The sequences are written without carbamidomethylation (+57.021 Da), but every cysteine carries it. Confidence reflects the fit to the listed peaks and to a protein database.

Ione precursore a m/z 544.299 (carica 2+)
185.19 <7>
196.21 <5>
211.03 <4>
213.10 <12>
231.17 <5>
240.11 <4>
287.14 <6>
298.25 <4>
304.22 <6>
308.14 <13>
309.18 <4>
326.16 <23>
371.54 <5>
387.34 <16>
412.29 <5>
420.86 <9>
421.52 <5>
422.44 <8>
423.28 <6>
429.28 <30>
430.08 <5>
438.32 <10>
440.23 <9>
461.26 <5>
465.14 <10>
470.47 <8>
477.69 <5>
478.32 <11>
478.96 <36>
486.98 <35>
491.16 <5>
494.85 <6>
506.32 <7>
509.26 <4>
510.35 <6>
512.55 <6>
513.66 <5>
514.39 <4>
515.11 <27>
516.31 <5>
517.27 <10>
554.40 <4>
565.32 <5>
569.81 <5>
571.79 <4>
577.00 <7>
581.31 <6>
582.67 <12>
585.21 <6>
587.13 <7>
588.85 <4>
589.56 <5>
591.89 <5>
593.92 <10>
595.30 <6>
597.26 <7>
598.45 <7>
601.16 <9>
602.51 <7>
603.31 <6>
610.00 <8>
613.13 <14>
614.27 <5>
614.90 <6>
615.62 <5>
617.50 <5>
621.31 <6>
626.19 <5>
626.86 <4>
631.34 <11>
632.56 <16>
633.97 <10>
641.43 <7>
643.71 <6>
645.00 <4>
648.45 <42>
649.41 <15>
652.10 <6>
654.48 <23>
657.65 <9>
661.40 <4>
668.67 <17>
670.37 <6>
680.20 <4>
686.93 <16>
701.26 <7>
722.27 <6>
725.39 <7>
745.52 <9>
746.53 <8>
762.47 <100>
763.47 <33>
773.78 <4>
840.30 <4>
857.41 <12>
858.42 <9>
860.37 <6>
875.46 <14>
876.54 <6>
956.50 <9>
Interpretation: DPINNFRVL
Match confidence: 99%
Close rivals: n/a
Calculated monoisotopic mass: 1086.5822 Da | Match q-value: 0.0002 | From protein: Uncharacterized protein C19G7.17 (SPBC19G7.17, O42965) | Observed mass: 1086.583 Da
Labelled peaks: a2 185.19; b2 213.10; y2 231.17; a3 298.25; b3-H2O 308.14; b3 326.16; y3 387.34; y7++ 438.32; b4 440.23; b8++ 478.96; y8++ 486.98; y5-NH3 631.34; y5 648.45; y5 isotope 649.41; b6 701.26; y6 762.47; y6 isotope 763.47; b7 857.41; y7 875.46; y7 isotope 876.54; b8 956.50

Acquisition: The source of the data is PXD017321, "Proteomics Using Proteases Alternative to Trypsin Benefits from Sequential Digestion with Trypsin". Biological source: Schizosaccharomyces pombe OY26. Sample details: strain: oy26; material: whole cell lysate; extract: in-gel digest with AspN. Protein cleavage by Asp-N. Recorded with CID fragmentation (instrument: LTQ Orbitrap Elite). Fragment masses are of low resolution, good to about 0.5 m/z.